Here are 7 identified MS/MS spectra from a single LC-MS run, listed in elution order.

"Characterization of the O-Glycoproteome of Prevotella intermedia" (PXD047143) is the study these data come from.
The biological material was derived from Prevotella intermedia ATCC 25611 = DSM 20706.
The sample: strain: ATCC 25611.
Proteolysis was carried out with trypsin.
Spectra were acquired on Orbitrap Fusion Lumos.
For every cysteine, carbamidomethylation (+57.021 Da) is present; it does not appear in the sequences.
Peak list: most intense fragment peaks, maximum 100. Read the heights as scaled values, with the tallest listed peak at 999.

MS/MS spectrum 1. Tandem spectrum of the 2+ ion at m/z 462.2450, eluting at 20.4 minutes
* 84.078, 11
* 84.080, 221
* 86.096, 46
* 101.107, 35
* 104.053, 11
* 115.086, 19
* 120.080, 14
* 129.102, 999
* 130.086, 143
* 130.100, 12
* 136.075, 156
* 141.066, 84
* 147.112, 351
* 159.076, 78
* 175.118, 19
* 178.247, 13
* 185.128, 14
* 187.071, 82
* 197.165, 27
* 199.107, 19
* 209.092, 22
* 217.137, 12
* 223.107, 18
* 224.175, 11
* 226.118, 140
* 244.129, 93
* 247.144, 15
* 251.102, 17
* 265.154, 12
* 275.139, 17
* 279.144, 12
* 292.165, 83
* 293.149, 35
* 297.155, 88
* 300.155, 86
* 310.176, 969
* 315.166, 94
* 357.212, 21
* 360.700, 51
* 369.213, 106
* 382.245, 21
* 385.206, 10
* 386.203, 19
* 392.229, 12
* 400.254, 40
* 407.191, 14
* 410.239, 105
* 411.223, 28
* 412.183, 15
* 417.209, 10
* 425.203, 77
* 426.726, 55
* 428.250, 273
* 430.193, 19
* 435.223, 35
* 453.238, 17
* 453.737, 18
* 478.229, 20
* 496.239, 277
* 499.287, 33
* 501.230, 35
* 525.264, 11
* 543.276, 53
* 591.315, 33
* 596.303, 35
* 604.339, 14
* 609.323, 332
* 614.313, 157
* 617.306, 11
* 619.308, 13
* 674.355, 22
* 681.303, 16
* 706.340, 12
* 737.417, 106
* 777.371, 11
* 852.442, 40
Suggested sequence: ADKIADYK
Assignment confidence: 99%
Explained intensity: 87%
Fragment annotation: {"y1": 147.11, "y2": 310.18, "y3": 425.20, "y4": 496.24, "y5": 609.32, "y6": 737.42, "y6++": 369.21, "y7": 852.44, "y7++": 426.73, "b2": 187.07, "b3": 315.17, "b4": 428.25, "b5": 499.29, "b6": 614.31, "b7": 777.37, "y1-H2O": 129.10, "y1-NH3": 130.09, "y2-H2O": 292.17, "y2-NH3": 293.15, "y3-H2O": 407.19, "y4-H2O": 478.23, "y5-H2O": 591.32, "y6-NH3++": 360.70, "b3-H2O": 297.16, "b4-H2O": 410.24, "b4-NH3": 411.22, "b6-H2O": 596.30, "a2": 159.08, "a4": 400.25, "parent-H2O++": 453.24, "internal IA": 185.13, "internal DK": 244.13, "internal IAD": 300.16, "internal DKI": 357.21, "imm. K-NH3": 84.08, "imm. L/I": 86.10, "imm. K": 101.11, "imm. Y": 136.08, "parent-H2O++ 13C": 453.74}

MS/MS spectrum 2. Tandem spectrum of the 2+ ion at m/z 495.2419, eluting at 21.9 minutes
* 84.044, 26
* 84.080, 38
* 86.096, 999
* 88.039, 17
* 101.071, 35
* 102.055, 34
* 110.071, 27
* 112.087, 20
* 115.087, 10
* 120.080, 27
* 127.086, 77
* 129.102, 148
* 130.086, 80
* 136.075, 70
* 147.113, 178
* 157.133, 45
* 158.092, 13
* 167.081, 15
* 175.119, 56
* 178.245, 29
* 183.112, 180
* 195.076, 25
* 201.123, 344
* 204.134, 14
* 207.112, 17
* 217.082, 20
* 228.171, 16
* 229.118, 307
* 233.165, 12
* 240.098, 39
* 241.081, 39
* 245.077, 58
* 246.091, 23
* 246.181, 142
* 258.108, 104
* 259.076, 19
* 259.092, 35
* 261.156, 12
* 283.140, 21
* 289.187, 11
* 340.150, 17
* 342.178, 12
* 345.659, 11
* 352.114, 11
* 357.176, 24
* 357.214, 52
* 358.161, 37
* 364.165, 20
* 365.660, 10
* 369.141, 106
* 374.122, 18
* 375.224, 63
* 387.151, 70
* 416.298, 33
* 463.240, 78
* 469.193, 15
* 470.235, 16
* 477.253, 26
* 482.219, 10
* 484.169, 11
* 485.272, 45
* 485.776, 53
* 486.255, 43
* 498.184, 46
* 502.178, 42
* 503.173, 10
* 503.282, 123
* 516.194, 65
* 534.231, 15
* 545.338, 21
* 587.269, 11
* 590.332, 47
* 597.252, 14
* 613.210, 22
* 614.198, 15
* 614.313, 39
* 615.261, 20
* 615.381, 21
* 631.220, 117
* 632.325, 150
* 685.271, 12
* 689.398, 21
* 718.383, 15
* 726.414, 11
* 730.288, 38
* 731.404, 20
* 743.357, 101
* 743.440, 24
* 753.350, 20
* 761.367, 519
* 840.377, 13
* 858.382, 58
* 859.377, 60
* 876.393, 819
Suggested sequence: LDEEQEVK
Assignment confidence: 99%
Explained intensity: 77%
Fragment annotation: {"y1": 147.11, "y2": 246.18, "y3": 375.22, "y4": 503.28, "y5": 632.33, "y6": 761.37, "y7": 876.39, "b2": 229.12, "b3": 358.16, "b5": 615.26, "y1-H2O": 129.10, "y1-NH3": 130.09, "y2-H2O": 228.17, "y3-H2O": 357.21, "y4-H2O": 485.27, "y4-NH3": 486.26, "y5-H2O": 614.31, "y6-H2O": 743.36, "y7-H2O": 858.38, "b3-H2O": 340.15, "b4-H2O": 469.19, "b5-H2O": 597.25, "a2": 201.12, "a5": 587.27, "internal DE-CO": 217.08, "internal EQ-H2O": 240.10, "internal EE-H2O": 241.08, "internal DE": 245.08, "internal EQ": 258.11, "internal EE": 259.09, "internal QEV": 357.18, "internal EEQ-H2O": 369.14, "internal DEE": 374.12, "internal EEQ": 387.15, "internal DEEQ": 502.18, "internal EEQE": 516.19, "imm. E-H2O": 84.04, "imm. K-NH3": 84.08, "imm. L/I": 86.10, "imm. D": 88.04, "imm. Q": 101.07, "imm. E": 102.06}

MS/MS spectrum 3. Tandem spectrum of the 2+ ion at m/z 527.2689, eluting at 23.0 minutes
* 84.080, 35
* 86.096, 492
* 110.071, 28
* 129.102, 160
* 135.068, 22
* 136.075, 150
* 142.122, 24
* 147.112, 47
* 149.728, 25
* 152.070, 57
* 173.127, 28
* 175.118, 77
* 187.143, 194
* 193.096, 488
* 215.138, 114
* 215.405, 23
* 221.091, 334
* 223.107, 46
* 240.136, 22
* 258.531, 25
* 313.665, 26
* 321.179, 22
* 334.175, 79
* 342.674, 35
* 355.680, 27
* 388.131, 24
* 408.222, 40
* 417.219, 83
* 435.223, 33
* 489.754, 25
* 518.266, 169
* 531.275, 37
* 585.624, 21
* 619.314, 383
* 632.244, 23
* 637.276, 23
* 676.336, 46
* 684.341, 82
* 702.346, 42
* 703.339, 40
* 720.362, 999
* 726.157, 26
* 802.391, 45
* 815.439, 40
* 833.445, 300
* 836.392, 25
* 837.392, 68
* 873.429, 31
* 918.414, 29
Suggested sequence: GYITTTQNR
Assignment confidence: 99%
Explained intensity: 78%
Fragment annotation: {"y1": 175.12, "y3": 417.22, "y4": 518.27, "y5": 619.31, "y6": 720.36, "y7": 833.45, "b2": 221.09, "b3": 334.18, "b4": 435.22, "y6-H2O": 702.35, "y6-NH3": 703.34, "y7-H2O": 815.44, "y7-H2O++": 408.22, "y8-H2O++": 489.75, "a2": 193.10, "internal IT-CO": 187.14, "internal IT": 215.14, "imm. L/I": 86.10, "imm. Y": 136.08}

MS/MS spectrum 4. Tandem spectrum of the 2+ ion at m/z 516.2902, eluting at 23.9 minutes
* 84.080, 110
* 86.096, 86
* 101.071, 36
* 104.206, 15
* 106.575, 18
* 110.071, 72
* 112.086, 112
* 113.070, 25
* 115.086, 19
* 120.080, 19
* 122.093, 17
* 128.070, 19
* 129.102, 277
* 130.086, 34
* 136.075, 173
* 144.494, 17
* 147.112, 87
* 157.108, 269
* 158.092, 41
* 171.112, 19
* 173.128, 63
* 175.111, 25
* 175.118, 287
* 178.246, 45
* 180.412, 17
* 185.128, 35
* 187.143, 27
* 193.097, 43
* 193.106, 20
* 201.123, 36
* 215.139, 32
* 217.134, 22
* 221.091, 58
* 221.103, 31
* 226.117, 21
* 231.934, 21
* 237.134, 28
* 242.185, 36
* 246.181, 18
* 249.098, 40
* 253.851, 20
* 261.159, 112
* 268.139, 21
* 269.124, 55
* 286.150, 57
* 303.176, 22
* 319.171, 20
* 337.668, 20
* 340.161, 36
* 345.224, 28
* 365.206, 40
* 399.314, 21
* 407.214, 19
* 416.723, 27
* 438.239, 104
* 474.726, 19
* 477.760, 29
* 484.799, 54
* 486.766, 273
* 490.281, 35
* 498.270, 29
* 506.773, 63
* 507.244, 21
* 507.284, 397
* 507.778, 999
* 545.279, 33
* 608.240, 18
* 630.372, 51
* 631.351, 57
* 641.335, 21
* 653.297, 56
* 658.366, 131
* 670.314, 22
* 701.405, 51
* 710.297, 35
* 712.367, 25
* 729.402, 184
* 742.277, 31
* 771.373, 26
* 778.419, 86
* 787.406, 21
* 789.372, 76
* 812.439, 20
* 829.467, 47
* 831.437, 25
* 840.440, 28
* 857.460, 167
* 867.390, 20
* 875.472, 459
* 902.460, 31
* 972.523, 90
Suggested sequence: RPFGSLAQR
Assignment confidence: 99%
Explained intensity: 59%
Fragment annotation: {"y1": 175.12, "y2": 303.18, "y6": 631.35, "y7": 778.42, "y8": 875.47, "y8++": 438.24, "b5": 545.28, "b6": 658.37, "b7": 729.40, "b7++": 365.21, "b8": 857.46, "y1-H2O": 157.11, "y1-NH3": 158.09, "y2-NH3": 286.15, "b2-NH3": 237.13, "b6-NH3": 641.34, "b8-NH3": 840.44, "a6": 630.37, "a7": 701.41, "a8": 829.47, "parent-H2O++": 507.28, "parent-NH3++": 507.78, "internal SL-CO": 173.13, "internal LA": 185.13, "internal SL": 201.12, "imm. L/I": 86.10, "imm. Q": 101.07, "imm. R-NH3": 112.09, "imm. F": 120.08}

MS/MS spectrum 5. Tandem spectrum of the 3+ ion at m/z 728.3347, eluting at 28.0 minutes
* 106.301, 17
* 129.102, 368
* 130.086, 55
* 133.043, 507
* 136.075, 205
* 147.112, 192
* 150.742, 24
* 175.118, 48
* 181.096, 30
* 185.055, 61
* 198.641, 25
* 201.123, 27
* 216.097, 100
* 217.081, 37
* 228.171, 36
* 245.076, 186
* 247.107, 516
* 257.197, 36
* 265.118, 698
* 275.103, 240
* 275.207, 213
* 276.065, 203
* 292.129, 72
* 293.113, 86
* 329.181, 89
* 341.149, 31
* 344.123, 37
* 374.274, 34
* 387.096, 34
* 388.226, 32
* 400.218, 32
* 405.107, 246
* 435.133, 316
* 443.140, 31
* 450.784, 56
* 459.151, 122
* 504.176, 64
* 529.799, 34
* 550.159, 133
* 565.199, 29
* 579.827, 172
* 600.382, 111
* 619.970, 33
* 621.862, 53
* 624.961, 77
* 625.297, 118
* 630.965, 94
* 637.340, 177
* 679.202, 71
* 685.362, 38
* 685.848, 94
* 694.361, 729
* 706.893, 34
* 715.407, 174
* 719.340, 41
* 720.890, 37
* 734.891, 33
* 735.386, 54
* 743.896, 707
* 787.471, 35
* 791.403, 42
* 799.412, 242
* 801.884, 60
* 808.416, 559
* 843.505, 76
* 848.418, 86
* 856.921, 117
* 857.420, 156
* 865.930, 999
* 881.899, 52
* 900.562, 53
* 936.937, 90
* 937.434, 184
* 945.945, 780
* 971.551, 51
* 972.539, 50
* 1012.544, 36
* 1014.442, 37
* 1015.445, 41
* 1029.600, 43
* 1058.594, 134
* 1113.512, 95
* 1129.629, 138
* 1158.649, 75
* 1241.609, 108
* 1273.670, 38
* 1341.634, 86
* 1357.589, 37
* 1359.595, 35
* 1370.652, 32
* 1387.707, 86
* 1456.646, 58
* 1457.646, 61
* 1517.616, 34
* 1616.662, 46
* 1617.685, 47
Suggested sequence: EYCDEVNDEELREQVKK
Assignment confidence: 99%
Explained intensity: 73%
Fragment annotation: {"y1": 147.11, "y2": 275.21, "y3": 374.27, "y6": 787.47, "y7": 900.56, "y7++": 450.78, "y8": 1029.60, "y9": 1158.65, "y9++": 579.83, "y10": 1273.67, "y10++": 637.34, "y11": 1387.71, "y11++": 694.36, "y12++": 743.90, "y13++": 808.42, "y14++": 865.93, "y15++": 945.95, "y15+++": 630.97, "b2": 293.11, "y1-H2O": 129.10, "y1-NH3": 130.09, "y2-H2O": 257.20, "y11-H2O++": 685.36, "y11-NH3++": 685.85, "y12-H2O++": 734.89, "y12-NH3++": 735.39, "y13-H2O++": 799.41, "y14-H2O++": 856.92, "y14-NH3++": 857.42, "y15-H2O++": 936.94, "y15-NH3++": 937.43, "b2-H2O": 275.10, "b3-H2O": 435.13, "b4-H2O": 550.16, "b5-H2O": 679.20, "a2": 265.12, "internal DE-CO": 217.08, "internal VK": 228.17, "internal DE": 245.08, "internal CD": 276.07, "internal CDE-H2O": 387.10, "internal CDE": 405.11, "internal CDEV": 504.18, "imm. C(cam)": 133.04, "imm. Y": 136.08}

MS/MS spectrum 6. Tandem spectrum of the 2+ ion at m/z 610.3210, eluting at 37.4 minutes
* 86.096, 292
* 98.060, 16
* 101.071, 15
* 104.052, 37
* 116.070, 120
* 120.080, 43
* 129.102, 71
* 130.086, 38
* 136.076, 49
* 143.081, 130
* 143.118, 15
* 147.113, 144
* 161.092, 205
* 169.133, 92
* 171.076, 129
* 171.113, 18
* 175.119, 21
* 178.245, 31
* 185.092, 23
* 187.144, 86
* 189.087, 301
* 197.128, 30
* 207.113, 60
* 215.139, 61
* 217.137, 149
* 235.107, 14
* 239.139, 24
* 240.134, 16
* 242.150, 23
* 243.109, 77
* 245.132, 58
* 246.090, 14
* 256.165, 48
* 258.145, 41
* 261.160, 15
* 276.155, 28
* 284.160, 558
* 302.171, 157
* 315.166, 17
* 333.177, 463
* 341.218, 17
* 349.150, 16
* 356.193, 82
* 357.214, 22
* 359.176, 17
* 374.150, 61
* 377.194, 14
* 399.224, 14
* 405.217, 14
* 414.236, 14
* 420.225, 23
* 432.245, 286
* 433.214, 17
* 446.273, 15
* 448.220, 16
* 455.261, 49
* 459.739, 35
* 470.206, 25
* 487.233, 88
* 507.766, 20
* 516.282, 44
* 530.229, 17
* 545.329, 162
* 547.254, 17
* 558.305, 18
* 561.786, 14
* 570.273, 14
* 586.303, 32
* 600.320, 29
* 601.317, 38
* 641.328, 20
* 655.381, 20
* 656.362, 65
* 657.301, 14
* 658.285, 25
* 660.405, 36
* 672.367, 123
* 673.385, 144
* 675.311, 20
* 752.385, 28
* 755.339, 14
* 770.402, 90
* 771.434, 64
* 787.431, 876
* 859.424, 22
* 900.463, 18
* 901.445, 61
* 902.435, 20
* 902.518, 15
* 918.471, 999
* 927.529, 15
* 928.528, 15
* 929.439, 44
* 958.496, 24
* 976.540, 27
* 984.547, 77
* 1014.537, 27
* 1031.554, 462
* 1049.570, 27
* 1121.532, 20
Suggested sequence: STLMNQLVGEK
Assignment confidence: 99%
Explained intensity: 81%
Fragment annotation: {"y1": 147.11, "y2": 276.16, "y3": 333.18, "y4": 432.25, "y5": 545.33, "y6": 673.39, "y7": 787.43, "y8": 918.47, "y8++": 459.74, "y9": 1031.55, "y9++": 516.28, "b2": 189.09, "b3": 302.17, "b4": 433.21, "b5": 547.25, "b6": 675.31, "y1-H2O": 129.10, "y1-NH3": 130.09, "y2-H2O": 258.15, "y3-H2O": 315.17, "y4-H2O": 414.24, "y6-H2O": 655.38, "y6-NH3": 656.36, "y7-NH3": 770.40, "y8-H2O": 900.46, "y8-NH3": 901.45, "y9-NH3": 1014.54, "y9-NH3++": 507.77, "b2-H2O": 171.08, "b3-H2O": 284.16, "b5-NH3": 530.23, "b6-H2O": 657.30, "b6-NH3": 658.29, "a2": 161.09, "a4": 405.22, "parent-H2O++": 601.32, "internal TL-CO": 187.14, "internal TL-H2O": 197.13, "internal TL": 215.14, "internal LM-CO": 217.14, "internal QL": 242.15, "internal NQ": 243.11, "internal LM": 245.13, "internal MN": 246.09, "internal QLV": 341.22, "internal NQL": 356.19, "internal LMN": 359.18, "internal MNQ": 374.15, "internal LVGE": 399.22, "internal NQLV": 455.26, "internal LMNQ": 487.23, "imm. L/I": 86.10, "imm. Q": 101.07, "imm. M": 104.05}

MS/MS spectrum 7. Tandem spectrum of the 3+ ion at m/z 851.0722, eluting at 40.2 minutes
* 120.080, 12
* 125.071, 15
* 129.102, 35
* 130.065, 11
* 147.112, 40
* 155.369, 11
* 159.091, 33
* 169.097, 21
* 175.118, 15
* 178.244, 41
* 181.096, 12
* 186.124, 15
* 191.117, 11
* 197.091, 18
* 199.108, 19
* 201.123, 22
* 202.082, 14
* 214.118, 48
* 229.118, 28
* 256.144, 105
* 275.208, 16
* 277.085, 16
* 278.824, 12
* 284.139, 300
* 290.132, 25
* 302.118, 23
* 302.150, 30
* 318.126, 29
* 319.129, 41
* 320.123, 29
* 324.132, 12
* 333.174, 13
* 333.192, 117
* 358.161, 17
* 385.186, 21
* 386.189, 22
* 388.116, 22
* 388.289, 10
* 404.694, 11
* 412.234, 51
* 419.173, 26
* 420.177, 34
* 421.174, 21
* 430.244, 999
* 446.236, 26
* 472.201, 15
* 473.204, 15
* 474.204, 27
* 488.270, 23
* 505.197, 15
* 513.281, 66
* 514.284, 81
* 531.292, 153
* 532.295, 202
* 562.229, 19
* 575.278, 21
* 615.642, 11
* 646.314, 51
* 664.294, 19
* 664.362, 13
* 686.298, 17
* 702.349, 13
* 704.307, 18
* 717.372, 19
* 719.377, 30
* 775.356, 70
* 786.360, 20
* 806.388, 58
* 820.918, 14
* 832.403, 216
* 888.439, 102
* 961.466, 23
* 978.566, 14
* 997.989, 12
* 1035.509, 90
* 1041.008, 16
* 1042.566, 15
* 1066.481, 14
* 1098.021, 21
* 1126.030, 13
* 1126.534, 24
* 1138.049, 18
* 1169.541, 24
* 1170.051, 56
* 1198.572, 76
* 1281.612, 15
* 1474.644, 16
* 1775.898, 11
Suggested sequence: VNSGGGSAFASEQMWHQIM[Oxidation]ELKK
Assignment confidence: 90%
Explained intensity: 11%
Fragment annotation: {"y1": 147.11, "y2": 275.21, "y3": 388.29, "y5": 664.36, "y8": 1042.57, "y15++": 961.47, "y20++": 1126.03, "y21++": 1169.54, "b2": 214.12, "y1-H2O": 129.10, "y8-CH4SO": 978.57, "y8-NH3++": 513.28, "b2-NH3": 197.09, "a2": 186.12, "imm. F": 120.08, "imm. W": 159.09, "y20++ 13C": 1126.53, "y21++ 13C": 1170.05}
Looks chimeric with: VEEM[Oxidation]YFIEAEAAER (2+, m/z 851.88): y1 175.12, b2 229.12, b3 358.16, y4 446.24, b4 505.20, y5 575.28, y6 646.31, y7 775.36, y8 888.44, y9 1035.51, y10 1198.57, y12 1474.64